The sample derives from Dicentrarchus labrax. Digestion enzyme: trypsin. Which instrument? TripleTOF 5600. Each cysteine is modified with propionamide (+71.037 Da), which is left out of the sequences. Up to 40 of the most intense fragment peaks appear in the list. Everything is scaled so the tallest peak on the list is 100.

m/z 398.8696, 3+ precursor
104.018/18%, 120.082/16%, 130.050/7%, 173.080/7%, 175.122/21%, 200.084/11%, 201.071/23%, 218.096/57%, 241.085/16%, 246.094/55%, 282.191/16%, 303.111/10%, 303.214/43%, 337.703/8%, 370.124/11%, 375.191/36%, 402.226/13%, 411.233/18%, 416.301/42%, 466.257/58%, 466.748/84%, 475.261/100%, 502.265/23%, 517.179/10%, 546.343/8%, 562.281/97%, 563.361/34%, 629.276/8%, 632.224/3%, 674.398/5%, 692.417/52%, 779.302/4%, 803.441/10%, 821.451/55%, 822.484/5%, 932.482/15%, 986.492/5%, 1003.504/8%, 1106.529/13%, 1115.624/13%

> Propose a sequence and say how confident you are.
ACQEEFIKR
ID confidence: secure, 99%

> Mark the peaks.
ion	m/z
y7^2	475.261
y8^2	562.281
y7-NH3^2	466.748
y7-H2O^2	466.257
a2	218.096
y6	821.451
b2	246.094
y5	692.417
y2	303.214
y3	416.301
y8^3	375.191
y4	563.361
y1	175.122
y6^2	411.233
imm. F	120.082
y4^2	282.191
y7-NH3	932.482
y6-H2O^2	402.226
y8-NH3	1106.529
y6-H2O	803.441
y5-H2O^2	337.703
y4-NH3	546.343
y5-H2O	674.398
b6	779.302
b5	632.224